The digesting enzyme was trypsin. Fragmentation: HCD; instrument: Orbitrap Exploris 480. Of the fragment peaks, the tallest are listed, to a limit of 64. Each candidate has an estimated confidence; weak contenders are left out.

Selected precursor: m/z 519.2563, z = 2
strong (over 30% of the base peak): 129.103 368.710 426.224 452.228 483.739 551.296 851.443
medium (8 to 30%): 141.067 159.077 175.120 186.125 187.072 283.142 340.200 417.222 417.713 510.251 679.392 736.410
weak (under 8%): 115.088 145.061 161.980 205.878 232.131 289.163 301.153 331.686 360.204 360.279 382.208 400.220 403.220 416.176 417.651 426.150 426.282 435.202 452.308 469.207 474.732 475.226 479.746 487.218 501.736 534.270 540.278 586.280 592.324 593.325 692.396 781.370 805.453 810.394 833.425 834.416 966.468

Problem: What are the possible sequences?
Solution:
- ADN[+0.9840]GKVYNR (99%)

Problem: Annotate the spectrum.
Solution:
175.120 → y1
289.163 → y2
452.228 → y3
551.296 → y4
679.392 → y5
340.200 → y5(2+)
736.410 → y6
368.710 → y6(2+)
851.443 → y7
426.224 → y7(2+)
966.468 → y8
483.739 → y8(2+)
187.072 → b2
487.218 → b5
586.280 → b6
435.202 → y3-NH3
534.270 → y4-NH3
331.686 → y5-NH3(2+)
834.416 → y7-NH3
417.713 → y7-NH3(2+)
474.732 → y8-H2O(2+)
475.226 → y8-NH3(2+)
469.207 → b5-H2O
159.077 → a2
510.251 → prec-H2O(2+)
186.125 → int(GK)
301.153 → int(N[+0.9840]GK)
400.220 → int(N[+0.9840]GKV)

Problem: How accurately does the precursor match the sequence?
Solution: Error +4.1 ppm vs. calculated m/z 519.2542.